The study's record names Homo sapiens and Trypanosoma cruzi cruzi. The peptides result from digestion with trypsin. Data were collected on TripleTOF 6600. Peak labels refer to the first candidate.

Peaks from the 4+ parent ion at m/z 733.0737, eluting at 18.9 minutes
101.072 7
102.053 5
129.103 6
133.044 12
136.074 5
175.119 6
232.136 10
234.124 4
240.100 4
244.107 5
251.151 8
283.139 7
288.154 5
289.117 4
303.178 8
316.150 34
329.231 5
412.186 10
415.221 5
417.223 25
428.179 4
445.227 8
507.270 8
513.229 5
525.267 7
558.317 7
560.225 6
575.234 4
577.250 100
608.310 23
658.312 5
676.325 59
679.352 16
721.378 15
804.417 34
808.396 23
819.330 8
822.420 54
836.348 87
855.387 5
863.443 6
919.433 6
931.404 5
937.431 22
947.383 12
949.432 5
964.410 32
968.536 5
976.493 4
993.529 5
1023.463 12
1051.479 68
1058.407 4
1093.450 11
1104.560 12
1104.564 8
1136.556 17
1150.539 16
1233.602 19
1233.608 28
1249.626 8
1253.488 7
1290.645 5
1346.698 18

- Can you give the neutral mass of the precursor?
  With 1.00728 as the proton mass, (m/z − 1.00728) × 4 = 2928.266 Da.

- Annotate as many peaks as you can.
  y5	577.250
y7	836.348
y6	676.325
b7	822.420
b7-18	804.417
y8	964.410
y4	417.223
b11-18^2+	608.310
b11	1233.602
b12	1346.698
b6	721.378
b10	1104.560
y8-17	947.383
imm C(cam)	133.044
y9	1093.450
PGQE internal	412.186
y2	232.136
b2	251.151
b4	445.227
y7-17	819.330
y3	303.178
b5	558.317
PGQ internal	283.139
PGQEI internal	525.267
y10	1253.488
imm Q	101.072
y1	175.119
y5-17	560.225
imm E	102.053
imm Y	136.074
b9	976.493

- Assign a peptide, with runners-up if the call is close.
  LHGHLYTPGQEITNDC[+57.0215]EQC[+57.0215]VC[+57.0215]NAGR, probability 99%
Probable second peptide in the scan: SKLIC[+57.0215]QATGFSPR, 2+, precursor 732.88. Ions: y8 863.443, y9 1023.463, y10 1136.556, b12 1290.645